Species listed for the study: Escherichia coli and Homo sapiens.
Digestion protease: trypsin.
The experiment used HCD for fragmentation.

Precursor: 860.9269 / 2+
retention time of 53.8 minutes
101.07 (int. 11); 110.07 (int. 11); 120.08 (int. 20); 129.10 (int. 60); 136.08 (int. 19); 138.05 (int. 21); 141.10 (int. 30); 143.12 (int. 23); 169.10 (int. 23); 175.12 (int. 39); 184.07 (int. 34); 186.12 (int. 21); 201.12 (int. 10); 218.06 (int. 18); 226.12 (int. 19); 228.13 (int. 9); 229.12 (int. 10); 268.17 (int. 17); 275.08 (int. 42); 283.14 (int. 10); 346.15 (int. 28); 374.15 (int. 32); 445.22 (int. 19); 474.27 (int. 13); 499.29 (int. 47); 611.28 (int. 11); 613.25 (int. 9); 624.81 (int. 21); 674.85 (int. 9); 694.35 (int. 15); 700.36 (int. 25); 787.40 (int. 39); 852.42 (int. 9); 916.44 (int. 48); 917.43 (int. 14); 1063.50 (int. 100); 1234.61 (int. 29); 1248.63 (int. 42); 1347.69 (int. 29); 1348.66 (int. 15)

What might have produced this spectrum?
GC(+57.02)GVVK(+57.02)FESPEVAER (confidence 90%)

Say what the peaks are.
F immonium at 120.08, y1 at 175.12, internal-EV-CO at 201.12, b2 at 218.06, internal-EV at 229.12, b3 at 275.08, a4 at 346.15, b4 at 374.15, y4 at 474.27, y10²⁺ at 624.81, y6 at 700.36, y7 at 787.40, y8 at 916.44, y9 at 1063.50, y10 at 1248.63, y11 at 1347.69

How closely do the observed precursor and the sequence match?
We calculate m/z 860.9198, so the error is +8.3 ppm.